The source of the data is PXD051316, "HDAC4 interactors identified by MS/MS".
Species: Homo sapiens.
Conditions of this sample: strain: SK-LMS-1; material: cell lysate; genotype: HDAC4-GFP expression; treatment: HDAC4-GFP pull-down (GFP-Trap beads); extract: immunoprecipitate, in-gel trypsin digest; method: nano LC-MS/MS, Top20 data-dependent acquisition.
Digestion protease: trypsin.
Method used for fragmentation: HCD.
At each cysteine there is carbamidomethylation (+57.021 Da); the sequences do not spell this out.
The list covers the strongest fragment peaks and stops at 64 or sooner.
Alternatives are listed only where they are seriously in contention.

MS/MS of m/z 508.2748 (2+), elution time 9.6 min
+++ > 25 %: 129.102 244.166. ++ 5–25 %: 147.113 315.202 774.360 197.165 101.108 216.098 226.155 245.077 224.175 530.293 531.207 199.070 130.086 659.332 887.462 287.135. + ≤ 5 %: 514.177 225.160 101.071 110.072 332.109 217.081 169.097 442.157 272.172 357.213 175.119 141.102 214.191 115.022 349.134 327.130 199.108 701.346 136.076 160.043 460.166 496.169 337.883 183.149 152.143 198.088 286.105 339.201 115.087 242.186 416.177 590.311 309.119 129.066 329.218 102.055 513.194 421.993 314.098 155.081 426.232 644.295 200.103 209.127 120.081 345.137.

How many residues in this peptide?
It contains 9 residues.

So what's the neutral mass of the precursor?
1014.535 Da, which is the difference m/z − 1.00728 multiplied by 2.

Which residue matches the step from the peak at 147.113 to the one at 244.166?
The peaks are 97.053 apart, matching proline (P) with residue mass 97.053.

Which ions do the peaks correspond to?
147.113 is y1+ +K, 244.166 is y2+ +P, 887.462 is y8+, 644.295 is b6+, 129.102 is y1-H2O+, 130.086 is y1-NH3+, 226.155 is y2-H2O+, 169.097 is b2-NH3+, 101.108 is a1+, 102.055 is imm(E)

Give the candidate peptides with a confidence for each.
1) KGAEEEKPK (strong, 95%)

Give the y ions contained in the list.
y1, y2 and y8.

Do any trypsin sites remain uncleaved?
1, on the C-terminal side of K1.